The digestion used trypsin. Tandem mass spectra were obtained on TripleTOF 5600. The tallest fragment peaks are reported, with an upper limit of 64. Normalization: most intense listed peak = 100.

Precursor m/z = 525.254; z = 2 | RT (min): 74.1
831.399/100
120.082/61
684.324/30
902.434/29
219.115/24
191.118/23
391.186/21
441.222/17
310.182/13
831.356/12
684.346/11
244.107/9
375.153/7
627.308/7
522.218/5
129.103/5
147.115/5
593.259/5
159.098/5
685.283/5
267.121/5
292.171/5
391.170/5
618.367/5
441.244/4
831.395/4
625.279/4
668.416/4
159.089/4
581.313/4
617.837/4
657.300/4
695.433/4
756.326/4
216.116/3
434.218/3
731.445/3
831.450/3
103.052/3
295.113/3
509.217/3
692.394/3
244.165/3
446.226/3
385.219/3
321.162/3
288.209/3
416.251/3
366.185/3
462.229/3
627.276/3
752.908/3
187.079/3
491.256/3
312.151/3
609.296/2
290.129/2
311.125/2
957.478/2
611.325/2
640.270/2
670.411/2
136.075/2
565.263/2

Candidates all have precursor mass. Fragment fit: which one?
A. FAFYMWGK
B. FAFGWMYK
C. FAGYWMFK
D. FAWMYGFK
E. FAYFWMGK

FAFGWMYK, option B. Matching the b and y ions to the spectrum gives 6 for A, 9 for B, 6 for C, 5 for D and 4 for E.

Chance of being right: 99%
Fragment annotation: y1 = 147.115; y2 = 310.182; y3 = 441.222; y4 = 627.308; y5 = 684.324; y6 = 831.395; y7 = 902.434; b2 = 219.115; b3 = 366.185; y1-H2O = 129.103; y2-H2O = 292.171; y4-H2O = 609.296; a2 = 191.118; MY-CO internal = 267.121; MY internal = 295.113; GWM internal = 375.153; F immonium = 120.082